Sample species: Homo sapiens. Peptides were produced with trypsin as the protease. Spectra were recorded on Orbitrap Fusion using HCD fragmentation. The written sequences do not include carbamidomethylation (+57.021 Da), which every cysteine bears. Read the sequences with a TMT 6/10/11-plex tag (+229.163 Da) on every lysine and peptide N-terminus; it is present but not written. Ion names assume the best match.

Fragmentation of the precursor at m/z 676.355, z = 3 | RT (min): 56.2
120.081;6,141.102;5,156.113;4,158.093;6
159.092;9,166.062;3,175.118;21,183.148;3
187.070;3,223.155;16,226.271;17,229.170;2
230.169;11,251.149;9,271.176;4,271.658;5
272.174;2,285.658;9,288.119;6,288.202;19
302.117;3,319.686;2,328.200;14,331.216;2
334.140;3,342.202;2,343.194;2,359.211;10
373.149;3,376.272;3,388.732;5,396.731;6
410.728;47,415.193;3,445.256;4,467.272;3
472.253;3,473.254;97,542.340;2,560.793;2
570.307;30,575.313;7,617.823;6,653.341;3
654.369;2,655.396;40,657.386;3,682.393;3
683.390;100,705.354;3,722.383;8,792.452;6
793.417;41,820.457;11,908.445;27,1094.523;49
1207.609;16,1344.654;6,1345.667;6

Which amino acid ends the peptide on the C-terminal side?
Arginine (R).

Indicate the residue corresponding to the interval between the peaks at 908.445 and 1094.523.
A gap of 186.078 fits tryptophan (W), residue mass 186.079.

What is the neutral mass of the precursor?
2026.043 Da, the result of (m/z minus 1.00728) times 3.

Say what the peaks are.
| m/z | ion |
|---|---|
| 175.118 | y1 +R |
| 288.202 | y2 +L |
| 575.313 | y5 +TGE |
| 722.383 | y6 +F |
| 793.417 | y7 +A |
| 908.445 | y8 +D |
| 1094.523 | y9 +W |
| 1207.609 | y10 +I |
| 1344.654 | y11 +H |
| 359.211 | b1 +E |
| 473.254 | b2 +N |
| 570.307 | b3 +P |
| 683.390 | b4 +I |
| 820.457 | b5 +H |
| 410.728 | b5²⁺ |
| 467.272 | b6²⁺ +I |
| 617.823 | b8²⁺ +WD |
| 653.341 | b9²⁺ +A |
| 158.093 | y1-NH3 |
| 271.176 | y2-NH3 |
| 705.354 | y6-NH3 |
| 331.216 | a1 |
| 445.256 | a2 |
| 655.396 | a4 |
| 792.452 | a5 |
| 187.070 | internal DA |
| 223.155 | internal IH-CO |
| 251.149 | internal IH |
| 288.119 | internal TGE |
| 334.140 | internal DAF |
| 373.149 | internal WDA |
| 415.193 | internal IWD |
| 120.081 | imm(F) |
| 159.092 | imm(W) |
| 230.169 | cleaved tag |
| 1345.667 | y11 M+1 |

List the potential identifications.
  ENPIHIWDAFTGELR (99%)

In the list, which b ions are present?
b1, b2, b3, b4, b5, b6, b8 and b9.

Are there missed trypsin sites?
No missed cleavages.